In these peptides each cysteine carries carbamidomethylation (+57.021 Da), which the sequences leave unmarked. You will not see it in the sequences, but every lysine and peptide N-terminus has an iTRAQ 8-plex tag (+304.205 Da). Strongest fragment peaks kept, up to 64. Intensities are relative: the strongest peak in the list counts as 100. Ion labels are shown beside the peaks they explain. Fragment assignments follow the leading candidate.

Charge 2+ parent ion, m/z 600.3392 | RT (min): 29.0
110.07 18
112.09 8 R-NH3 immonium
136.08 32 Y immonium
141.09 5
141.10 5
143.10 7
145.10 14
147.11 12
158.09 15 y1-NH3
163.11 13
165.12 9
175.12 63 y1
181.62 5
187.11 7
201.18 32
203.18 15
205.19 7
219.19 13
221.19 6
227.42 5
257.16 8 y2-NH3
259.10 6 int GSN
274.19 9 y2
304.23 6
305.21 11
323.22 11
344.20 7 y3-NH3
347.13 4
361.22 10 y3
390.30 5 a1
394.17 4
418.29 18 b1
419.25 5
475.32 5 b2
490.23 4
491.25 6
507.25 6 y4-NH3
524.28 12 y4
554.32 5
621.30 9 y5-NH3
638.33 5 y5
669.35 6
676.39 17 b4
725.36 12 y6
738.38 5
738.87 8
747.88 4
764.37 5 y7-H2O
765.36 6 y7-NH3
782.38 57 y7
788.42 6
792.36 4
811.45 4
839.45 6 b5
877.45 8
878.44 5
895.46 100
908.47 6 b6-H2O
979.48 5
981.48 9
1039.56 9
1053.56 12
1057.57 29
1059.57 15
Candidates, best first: {"IGSNYSVR": "confident, 99%"}
Mods: only the fixed ones; Molecular formula: C45[13C]7H86N15[15N]O16; Calculated mass: 1198.6613 Da; Intensity explained: 42%; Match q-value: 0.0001; Protein: Sulfide:quinone oxidoreductase, mitochondrial (SQOR, A0A452E9Y1); Location: 166-173; Precursor neutral mass: 1198.664 Da; Order taken from the database: none

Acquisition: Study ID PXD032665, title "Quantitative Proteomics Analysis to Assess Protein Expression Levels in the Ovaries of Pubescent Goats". The analysed material came from Capra hircus. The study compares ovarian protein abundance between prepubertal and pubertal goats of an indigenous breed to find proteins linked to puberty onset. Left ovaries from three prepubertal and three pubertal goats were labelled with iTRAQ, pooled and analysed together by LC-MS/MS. The sample: strain: Anhui white goat; material: ovary; itraq mix: prepubertal and pubertal ovaries. The digestion used trypsin. The mass spectrometer used for acquisition was Q Exactive HF.